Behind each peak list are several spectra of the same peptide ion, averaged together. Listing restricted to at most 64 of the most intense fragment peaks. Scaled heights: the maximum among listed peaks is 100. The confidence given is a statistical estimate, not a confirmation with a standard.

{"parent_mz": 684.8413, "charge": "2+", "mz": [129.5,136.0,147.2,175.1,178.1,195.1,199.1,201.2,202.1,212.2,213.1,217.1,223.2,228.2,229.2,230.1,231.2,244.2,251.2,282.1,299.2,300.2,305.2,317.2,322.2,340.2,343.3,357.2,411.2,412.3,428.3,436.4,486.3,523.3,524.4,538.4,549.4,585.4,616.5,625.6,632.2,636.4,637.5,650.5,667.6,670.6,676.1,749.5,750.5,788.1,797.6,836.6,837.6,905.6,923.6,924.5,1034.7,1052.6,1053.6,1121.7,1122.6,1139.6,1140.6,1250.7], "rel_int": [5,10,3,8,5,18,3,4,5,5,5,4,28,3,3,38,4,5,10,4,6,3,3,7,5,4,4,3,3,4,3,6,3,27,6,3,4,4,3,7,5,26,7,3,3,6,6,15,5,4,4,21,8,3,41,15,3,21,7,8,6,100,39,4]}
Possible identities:
1. TQSESSLLSNFR	very high, 99%
Share of listed intensity explained: 68% | Bond coverage: 10 of 11 | Order taken from the database: T1-Q2
Identified fragments:
1139.6: y10
923.6: y8
1140.6: y10 isotope
230.1: b2
523.3: y4
636.4: y5
836.6: y7
1052.6: y9
749.5: y6
924.5: y8 isotope
175.1: y1
837.6: y7 isotope
1121.7: y10-18
637.5: y5 isotope
317.2: b3
1053.6: y9 isotope
524.4: y4 isotope
436.4: y3
299.2: b3-18
750.5: y6 isotope
212.2: b2-18
322.2: y2
202.1: a2
1250.7: y11-17
428.3: b4-18
305.2: y2-17
1034.7: y9-18

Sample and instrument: The sample material stems from Zea mays. The technique used to fragment the peptides was HCD. Expect fragment mass errors of up to 0.5 m/z.